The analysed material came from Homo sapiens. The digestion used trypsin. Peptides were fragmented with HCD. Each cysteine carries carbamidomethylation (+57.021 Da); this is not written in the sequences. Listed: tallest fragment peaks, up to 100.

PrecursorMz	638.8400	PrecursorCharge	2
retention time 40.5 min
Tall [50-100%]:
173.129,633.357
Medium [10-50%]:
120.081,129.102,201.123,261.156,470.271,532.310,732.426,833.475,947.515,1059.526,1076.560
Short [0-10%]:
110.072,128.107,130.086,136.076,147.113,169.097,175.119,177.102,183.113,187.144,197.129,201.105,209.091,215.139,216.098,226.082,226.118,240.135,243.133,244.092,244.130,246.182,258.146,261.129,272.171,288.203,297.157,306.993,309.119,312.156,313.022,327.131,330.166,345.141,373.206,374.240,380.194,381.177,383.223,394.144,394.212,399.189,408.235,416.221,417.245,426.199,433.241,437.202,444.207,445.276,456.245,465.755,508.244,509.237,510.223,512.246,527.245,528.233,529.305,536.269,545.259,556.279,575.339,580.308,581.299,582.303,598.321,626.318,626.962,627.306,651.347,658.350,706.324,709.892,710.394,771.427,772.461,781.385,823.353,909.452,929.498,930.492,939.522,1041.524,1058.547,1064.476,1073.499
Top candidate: SLENTVTSAINK (0.99)
Elemental formula: C53H93N15O21
Mass error: -1.3 ppm
Bond coverage: 10 of 11
Source protein: Teashirt homolog 3 (TSHZ3, Q63HK5)
Position in protein: 525-536
Organism: Homo sapiens
Observed mass: 1275.665 Da
What each peak is:
129.102,y1-H2O
130.086,y1-NH3
147.113,y1
173.129,a2
183.113,b2-H2O
201.123,b2
215.139,internal-LE-CO
216.098,internal-NT
226.082,internal-EN-H2O
243.133,internal-LE
244.092,internal-EN
244.130,y2-NH3
261.156,y2
312.156,b3-H2O
327.131,internal-ENT-H2O
330.166,b3
345.141,internal-ENT
373.206,internal-TSAI
374.240,y3
408.235,y8-H2O^2
417.245,y8^2
426.199,b4-H2O
444.207,b4
445.276,y4
527.245,b5-H2O
528.233,b5-NH3
532.310,y5
545.259,b5
626.318,b6-H2O
633.357,y6
732.426,y7
833.475,y8
929.498,y9-H2O
930.492,y9-NH3
947.515,y9
1058.547,y10-H2O
1059.526,y10-NH3
1076.560,y10